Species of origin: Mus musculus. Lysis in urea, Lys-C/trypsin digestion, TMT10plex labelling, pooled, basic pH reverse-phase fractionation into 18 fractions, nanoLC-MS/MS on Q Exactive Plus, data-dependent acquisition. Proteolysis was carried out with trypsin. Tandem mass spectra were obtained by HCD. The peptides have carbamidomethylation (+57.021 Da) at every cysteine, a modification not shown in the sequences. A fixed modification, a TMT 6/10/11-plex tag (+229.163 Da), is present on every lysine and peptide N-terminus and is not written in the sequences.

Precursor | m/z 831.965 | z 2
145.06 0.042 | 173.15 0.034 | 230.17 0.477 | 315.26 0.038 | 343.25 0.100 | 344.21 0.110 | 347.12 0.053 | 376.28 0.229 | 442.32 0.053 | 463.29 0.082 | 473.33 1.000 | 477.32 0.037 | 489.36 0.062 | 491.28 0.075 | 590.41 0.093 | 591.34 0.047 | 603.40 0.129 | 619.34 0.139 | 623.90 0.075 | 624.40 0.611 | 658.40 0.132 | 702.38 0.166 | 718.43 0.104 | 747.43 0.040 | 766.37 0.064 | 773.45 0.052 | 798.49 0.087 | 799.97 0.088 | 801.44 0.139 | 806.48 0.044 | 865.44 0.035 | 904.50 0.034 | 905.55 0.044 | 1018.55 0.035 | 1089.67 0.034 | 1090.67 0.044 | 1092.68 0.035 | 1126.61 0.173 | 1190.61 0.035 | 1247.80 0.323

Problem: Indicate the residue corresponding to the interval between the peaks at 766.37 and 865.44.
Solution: gap=99.07; residue=valine (V); residue mass=99.07

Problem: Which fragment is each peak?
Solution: 376.28 (y1 +K) | 473.33 (y2 +P) | 798.49 (y5 +PLD) | 344.21 (b1 +N) | 491.28 (b2 +F) | 619.34 (b3 +Q) | 766.37 (b4 +M(ox)) | 865.44 (b5 +V) | 1190.61 (b8 +PLD) | 702.38 (b4-CH4SO) | 801.44 (b5-CH4SO) | 1126.61 (b8-CH4SO) | 463.29 (a2) | 591.34 (a3) | 799.97 (precursor-CH4SO²⁺) | 230.17 (cleaved tag)

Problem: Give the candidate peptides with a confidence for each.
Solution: NFQM(ox)VPLDPK [0.99]

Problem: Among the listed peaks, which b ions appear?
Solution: b1, b2, b3, b4, b5 and b8.

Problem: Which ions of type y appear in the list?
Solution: y1, y2 and y5.